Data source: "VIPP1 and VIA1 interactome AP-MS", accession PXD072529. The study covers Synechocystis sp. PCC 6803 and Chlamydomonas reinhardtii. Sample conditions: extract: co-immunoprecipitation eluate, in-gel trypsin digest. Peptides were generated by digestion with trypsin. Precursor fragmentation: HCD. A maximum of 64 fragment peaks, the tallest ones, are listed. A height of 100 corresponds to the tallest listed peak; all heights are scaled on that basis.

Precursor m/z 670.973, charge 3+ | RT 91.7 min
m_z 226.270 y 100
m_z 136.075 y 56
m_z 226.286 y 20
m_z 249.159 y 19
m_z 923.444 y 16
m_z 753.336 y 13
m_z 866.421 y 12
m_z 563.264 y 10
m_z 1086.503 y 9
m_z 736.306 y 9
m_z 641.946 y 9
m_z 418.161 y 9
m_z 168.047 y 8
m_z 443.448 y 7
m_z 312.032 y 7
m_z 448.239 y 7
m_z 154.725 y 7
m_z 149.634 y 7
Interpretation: IYSFNEGNYGLW(kyn)DDSVK
Confidence: possible
Fragment assignments:
ion	m/z
y4	448.239
y5 +D	563.264
y6 +W(kyn)	753.336
y7 +L	866.421
y8 +G	923.444
y9 +Y	1086.503
y6-NH3	736.306
a2	249.159
imm. Y	136.075